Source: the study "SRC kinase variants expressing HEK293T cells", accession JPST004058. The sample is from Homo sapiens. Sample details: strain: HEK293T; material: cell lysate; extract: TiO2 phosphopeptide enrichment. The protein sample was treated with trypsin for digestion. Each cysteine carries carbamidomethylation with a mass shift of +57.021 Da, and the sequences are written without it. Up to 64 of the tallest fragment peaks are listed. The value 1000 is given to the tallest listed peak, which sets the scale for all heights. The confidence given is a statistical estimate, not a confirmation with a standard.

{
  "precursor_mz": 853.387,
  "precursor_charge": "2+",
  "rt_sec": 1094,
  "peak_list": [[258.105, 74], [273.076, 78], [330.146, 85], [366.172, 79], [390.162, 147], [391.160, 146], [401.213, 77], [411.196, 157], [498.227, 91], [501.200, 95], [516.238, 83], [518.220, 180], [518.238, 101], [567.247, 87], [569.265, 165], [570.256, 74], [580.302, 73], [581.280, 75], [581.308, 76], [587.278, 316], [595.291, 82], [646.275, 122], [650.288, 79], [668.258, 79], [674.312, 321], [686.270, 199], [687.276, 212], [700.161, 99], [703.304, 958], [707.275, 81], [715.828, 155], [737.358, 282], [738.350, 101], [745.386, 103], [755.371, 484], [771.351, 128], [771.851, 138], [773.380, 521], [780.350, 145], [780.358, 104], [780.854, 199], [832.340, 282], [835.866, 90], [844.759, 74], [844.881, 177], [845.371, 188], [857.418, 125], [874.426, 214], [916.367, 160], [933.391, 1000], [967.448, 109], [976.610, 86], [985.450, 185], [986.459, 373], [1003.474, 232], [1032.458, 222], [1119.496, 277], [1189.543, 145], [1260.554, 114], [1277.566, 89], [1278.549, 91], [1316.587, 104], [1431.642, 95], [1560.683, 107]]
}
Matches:
1. GQGSVSASVTEGQQNEQ (99%)
Modifications: none
Chemical formula: C66H108N22O31
Calculated monoisotopic mass: 1704.7551 Da
Species: Homo sapiens
Observed mass: 1704.759 Da
Explained peaks: 390.162 y_3, 518.220 y_4, 646.275 y_5, 703.304 y_6, 832.340 y_7, 933.391 y_8, 1032.458 y_9, 1119.496 y_10, 1277.566 y_12, 330.146 b_4, 516.238 b_6, 587.278 b_7, 674.312 b_8, 773.380 b_9, 874.426 b_10, 1003.474 b_11, 1316.587 b_14, 258.105 y_2-H2O, 501.200 y_4-NH3, 686.270 y_6-NH3, 916.367 y_8-NH3, 1260.554 y_12-NH3, 411.196 b_5-H2O, 498.227 b_6-H2O, 569.265 b_7-H2O, 570.256 b_7-NH3, 755.371 b_9-H2O, 985.450 b_11-H2O, 986.459 b_11-NH3, 745.386 a_9, 844.881 precursor-NH3++